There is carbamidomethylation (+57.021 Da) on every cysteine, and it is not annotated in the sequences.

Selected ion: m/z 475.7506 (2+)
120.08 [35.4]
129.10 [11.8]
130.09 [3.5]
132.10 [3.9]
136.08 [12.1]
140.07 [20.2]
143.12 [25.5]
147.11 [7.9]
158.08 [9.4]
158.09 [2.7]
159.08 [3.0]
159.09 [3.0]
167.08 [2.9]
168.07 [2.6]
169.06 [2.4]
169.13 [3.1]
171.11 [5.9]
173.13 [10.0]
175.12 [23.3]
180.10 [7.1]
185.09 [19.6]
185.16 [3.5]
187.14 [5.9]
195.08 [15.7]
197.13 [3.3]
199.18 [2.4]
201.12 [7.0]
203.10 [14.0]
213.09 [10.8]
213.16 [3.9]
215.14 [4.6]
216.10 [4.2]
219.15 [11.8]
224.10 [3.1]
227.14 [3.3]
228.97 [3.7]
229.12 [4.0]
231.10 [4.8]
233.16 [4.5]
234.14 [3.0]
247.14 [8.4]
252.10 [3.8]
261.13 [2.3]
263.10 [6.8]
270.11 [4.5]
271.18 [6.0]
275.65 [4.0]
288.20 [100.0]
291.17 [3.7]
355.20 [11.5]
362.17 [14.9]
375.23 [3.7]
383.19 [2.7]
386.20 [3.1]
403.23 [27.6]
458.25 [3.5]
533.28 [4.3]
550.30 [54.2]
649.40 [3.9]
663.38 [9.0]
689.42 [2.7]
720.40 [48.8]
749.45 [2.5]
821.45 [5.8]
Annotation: y1 = 175.12, y2 = 288.20, y3 = 403.23, y4 = 550.30, y4^2 = 275.65, y5 = 663.38, y6 = 720.40, y7 = 821.45, b2 = 231.10, y1-NH3 = 158.09, y2-NH3 = 271.18, y3-NH3 = 386.20, b2-H2O = 213.09, b3-H2O = 270.11, b4-H2O = 383.19, a2 = 203.10, internal-GL-CO = 143.12, internal-TG = 159.08, internal-GL = 171.11, internal-DL-CO = 201.12, internal-DL = 229.12, internal-FD = 263.10, imm(F) = 120.08
Best hit: ETGLFDLR
Match probability: 99%
Elemental formula: C42H67N11O14
Monoisotopic mass: 949.4869 Da
Error: -0.3 ppm
Matched intensity: 61%
Backbone bonds with an ion: 7 of 7
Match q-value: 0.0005
Observed mass: 949.487 Da

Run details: Sample details: organism: Metallosphaera javensis; material: whole cells; treatment: none (host monoculture). Peptides were generated by digestion with trypsin. Instrument = Orbitrap Exploris 480; fragmentation = HCD.